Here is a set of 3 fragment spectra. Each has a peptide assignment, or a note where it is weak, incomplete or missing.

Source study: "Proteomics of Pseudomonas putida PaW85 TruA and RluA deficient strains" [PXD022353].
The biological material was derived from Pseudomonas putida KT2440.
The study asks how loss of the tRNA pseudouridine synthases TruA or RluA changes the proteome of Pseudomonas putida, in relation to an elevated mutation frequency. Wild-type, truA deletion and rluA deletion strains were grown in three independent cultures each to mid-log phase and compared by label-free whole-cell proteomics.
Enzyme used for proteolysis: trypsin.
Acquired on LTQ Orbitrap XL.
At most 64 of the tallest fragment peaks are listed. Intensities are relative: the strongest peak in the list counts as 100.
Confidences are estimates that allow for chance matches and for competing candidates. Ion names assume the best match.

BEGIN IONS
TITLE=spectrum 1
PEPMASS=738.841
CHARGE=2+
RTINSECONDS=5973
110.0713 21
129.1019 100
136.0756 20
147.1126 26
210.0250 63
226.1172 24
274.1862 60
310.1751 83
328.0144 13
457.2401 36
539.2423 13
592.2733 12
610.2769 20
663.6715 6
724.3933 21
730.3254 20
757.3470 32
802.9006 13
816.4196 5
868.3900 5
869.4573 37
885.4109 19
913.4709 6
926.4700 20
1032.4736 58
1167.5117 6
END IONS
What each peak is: 129.1019 y1-H2O | 136.0756 Y immonium | 147.1126 y1 | 310.1751 y2 | 539.2423 y5 | 592.2733 b5 | 610.2769 y6 | 730.3254 prec-NH3++ | 757.3470 y7 | 868.3900 y8-NH3 | 885.4109 y8 | 1032.4736 y9 | 1167.5117 b11
Candidates: {"DSNKFQFAGGDYK": "99%"}
Calculated mass: 1475.6681 Da

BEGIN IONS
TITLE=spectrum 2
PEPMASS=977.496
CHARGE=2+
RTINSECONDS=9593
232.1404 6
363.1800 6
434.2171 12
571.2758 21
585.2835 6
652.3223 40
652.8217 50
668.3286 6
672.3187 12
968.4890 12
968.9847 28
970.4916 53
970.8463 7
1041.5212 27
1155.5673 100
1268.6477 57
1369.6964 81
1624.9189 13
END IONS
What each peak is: 232.1404 y2 | 363.1800 y3 | 434.2171 y4 | 571.2758 y5 | 585.2835 b5 | 668.3286 b6-H2O | 672.3187 y6 | 968.4890 prec-H2O++ | 968.9847 prec-NH3++ | 970.4916 y9 | 1041.5212 b10 | 1155.5673 y11 | 1268.6477 y12 | 1369.6964 y13
Candidates: {"EIDNLTINAGQLTHAMGR": "75%", "EIDNLTLNAGQLTHAMGR": "25%"}
I/L variants: identical fragment masses.

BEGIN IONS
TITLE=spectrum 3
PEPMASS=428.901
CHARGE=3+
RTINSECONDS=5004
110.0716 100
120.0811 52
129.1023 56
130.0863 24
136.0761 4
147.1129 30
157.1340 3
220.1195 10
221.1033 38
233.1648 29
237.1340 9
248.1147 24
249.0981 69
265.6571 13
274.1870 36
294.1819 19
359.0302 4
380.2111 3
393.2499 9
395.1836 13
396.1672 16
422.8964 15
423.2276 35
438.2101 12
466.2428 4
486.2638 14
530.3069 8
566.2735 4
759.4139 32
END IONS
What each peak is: 110.0716 H immonium | 120.0811 F immonium | 129.1023 y1-H2O | 130.0863 y1-NH3 | 147.1129 y1 | 237.1340 int. HV | 248.1147 b2-H2O | 249.0981 b2-NH3 | 265.6571 y4++ | 294.1819 y2 | 380.2111 y7++ | 393.2499 y3 | 395.1836 b3-H2O | 396.1672 b3-NH3 | 422.8964 prec-H2O+++ | 423.2276 prec-NH3+++ | 438.2101 b8-NH3++ | 530.3069 y4 | 566.2735 b5-NH3 | 759.4139 y7
Candidates: {"QHFLGATHVFK": "99%"}
Calculated mass: 1283.6775 Da